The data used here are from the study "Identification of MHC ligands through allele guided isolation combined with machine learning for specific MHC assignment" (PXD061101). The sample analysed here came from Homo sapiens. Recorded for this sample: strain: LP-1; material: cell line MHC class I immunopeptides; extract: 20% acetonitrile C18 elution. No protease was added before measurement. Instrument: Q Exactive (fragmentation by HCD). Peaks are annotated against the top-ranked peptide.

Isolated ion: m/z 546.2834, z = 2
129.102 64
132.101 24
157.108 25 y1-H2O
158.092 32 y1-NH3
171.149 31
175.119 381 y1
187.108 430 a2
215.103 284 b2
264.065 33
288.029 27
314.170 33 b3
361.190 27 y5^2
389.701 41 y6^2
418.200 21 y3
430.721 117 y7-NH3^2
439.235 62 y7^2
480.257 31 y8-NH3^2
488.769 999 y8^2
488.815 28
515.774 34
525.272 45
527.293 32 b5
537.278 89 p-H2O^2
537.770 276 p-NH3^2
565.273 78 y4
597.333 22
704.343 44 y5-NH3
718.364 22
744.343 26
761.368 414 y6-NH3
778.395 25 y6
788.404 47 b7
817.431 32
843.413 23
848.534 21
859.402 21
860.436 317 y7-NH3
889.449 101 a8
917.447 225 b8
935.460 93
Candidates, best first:
1. DVVGRFNER, probability 0.99
Formula: C46H74N16O15 | Mass error: +0.3 ppm | Matched intensity: 88% | Cleavages seen: 8 of 8 | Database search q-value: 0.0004 | Source protein: RNA cytidine acetyltransferase (NAT10, Q9H0A0) | Organism: Homo sapiens | Measured neutral mass: 1090.552 Da | Residues whose order the peaks leave open: none